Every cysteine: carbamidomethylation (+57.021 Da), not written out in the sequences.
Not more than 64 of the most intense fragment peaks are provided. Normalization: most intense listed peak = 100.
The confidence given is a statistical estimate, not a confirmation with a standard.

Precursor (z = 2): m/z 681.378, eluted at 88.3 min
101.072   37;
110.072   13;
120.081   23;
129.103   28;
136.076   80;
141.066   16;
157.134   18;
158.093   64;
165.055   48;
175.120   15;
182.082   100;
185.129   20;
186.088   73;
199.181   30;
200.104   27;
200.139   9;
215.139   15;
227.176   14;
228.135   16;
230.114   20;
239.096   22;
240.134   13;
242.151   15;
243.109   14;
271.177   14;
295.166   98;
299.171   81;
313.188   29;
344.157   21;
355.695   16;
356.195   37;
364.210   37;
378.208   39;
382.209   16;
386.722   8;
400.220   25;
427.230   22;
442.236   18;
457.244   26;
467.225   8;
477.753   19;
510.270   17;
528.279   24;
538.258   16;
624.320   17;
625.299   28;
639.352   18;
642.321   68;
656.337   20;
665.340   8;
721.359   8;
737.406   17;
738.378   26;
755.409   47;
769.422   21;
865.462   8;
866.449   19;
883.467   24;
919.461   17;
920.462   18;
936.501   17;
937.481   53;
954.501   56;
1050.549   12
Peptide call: NALTQNIQALLY
How sure: 0.99
Close rivals: none
Chemical formula: C61H100N16O19
Monoisotopic mass: 1360.7351 Da
Bond coverage: 10 of 11
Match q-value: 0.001
Protein match: VWFD domain-containing protein (DPMN_105036, A0A9D4H8U5)
Position in protein: 1899-1910
Organism: Dreissena polymorpha
Precursor neutral mass: 1360.741 Da
Fragment annotation: 101.07 is imm. Q, 136.08 is imm. Y, 157.13 is internal AL-CO, 158.09 is a2, 182.08 is y1, 185.13 is internal AL, 186.09 is b2, 199.18 is internal LL-CO, 200.10 is internal QA, 200.14 is internal NI-CO, 215.14 is internal LT, 227.18 is internal LL, 228.14 is internal NI, 230.11 is internal TQ, 242.15 is internal IQ, 243.11 is internal QN, 271.18 is a3, 295.17 is y2, 299.17 is b3, 313.19 is internal IQA, 344.16 is internal TQN, 356.20 is internal QNI, 382.21 is b4-H2O, 400.22 is b4, 427.23 is internal NIQA, 457.24 is internal LTQN, 510.27 is b5-H2O, 528.28 is b5, 625.30 is b6-NH3, 642.32 is b6, 738.38 is b7-NH3, 755.41 is b7, 865.46 is b8-H2O, 883.47 is b8, 936.50 is b9-H2O, 937.48 is b9-NH3, 954.50 is b9

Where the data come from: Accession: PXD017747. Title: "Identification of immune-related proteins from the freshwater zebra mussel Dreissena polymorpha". The sample comes from Dreissena polymorpha. Proteolysis was carried out with trypsin. Mass spectrometer used: Q Exactive HF.